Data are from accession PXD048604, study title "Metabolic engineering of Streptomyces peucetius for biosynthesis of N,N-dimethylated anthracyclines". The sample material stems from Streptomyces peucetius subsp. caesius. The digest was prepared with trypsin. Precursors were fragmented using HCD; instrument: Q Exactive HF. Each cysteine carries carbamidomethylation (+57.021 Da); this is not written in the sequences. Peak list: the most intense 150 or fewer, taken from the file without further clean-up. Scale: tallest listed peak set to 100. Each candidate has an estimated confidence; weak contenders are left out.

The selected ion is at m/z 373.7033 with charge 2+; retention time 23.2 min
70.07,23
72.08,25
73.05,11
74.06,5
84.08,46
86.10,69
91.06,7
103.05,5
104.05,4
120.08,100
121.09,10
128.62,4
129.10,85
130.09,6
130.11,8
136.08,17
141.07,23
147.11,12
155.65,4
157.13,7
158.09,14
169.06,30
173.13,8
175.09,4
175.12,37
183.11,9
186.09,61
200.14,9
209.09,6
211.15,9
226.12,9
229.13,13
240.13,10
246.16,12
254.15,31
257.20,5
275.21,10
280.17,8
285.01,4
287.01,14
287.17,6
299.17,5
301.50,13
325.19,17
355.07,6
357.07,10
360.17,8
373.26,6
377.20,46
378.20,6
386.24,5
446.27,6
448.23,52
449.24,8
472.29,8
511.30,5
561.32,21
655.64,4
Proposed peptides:
1) ANLAMAR 99%
PTMs: none
Molecular formula: C30H55N11O9S
Theoretical neutral mass: 745.3905 Da
Error: +2.1 ppm
Intensity explained: 38%
Source protein: Secreted protein (OGH68_14135, A0ABY6I689)
Measured neutral mass: 745.392 Da
Order not shown by the fragments: A1-N2
Peak annotations: 86.10 immonium L/I, 104.05 immonium M, 158.09 a2, 169.06 b2-NH3, 175.12 y1, 186.09 b2, 229.13 y2-NH3, 246.16 y2, 299.17 b3, 360.17 y3-NH3, 377.20 y3, 378.20 y3+i, 448.23 y4, 449.24 y4+i, 561.32 y5